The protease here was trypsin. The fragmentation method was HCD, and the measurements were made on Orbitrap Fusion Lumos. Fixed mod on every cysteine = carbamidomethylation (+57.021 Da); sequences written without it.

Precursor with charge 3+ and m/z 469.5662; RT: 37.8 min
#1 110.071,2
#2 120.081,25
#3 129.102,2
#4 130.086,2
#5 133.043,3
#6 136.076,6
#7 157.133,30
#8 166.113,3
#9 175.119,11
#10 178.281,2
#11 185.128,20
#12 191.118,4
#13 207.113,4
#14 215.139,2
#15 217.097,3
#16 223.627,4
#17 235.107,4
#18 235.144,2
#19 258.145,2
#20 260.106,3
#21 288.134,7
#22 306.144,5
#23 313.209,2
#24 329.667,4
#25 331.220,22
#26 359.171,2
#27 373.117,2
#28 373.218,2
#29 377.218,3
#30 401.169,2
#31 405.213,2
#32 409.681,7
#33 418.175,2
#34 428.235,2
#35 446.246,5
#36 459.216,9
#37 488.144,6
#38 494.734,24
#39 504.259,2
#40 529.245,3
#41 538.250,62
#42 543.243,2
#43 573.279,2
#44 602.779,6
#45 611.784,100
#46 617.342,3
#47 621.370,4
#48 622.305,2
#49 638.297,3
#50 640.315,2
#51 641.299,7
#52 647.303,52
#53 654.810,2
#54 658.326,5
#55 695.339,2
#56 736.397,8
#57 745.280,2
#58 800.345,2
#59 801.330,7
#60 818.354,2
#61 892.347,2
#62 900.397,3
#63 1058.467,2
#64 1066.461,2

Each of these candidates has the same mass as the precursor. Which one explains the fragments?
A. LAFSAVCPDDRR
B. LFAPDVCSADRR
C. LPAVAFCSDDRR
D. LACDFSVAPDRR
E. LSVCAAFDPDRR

A (LAFSAVCPDDRR). Totals of matched b and y ions: 15 for A, 7 for B, 6 for C, 8 for D and 8 for E.

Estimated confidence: almost certain, 99%
Assigned peaks: y1 = 175.119; y2 = 331.220; y2++ = 166.113; y3 = 446.246; y3++ = 223.627; y5 = 658.326; y5++ = 329.667; y6 = 818.354; y6++ = 409.681; y7++ = 459.216; y8++ = 494.734; y9++ = 538.250; y9+++ = 359.171; y10++ = 611.784; y11++ = 647.303; b2 = 185.128; y2-H2O = 313.209; y3-H2O = 428.235; y5-H2O = 640.315; y5-NH3 = 641.299; y6-H2O = 800.345; y6-NH3 = 801.330; y6-NH3++ = 401.169; y7-NH3 = 900.397; y9-H2O++ = 529.245; y10-H2O++ = 602.779; y11-H2O++ = 638.297; b10-H2O = 1058.467; a2 = 157.133; internal FS-CO = 207.113; internal FS-H2O = 217.097; internal FS = 235.107; internal SAV = 258.145; internal VC = 260.106; internal AFS-H2O = 288.134; internal AFS = 306.144; internal CPD = 373.117; internal FSAV = 405.213; internal SAVC = 418.175; internal CPDD = 488.144; immonium F = 120.081; immonium C(cam) = 133.043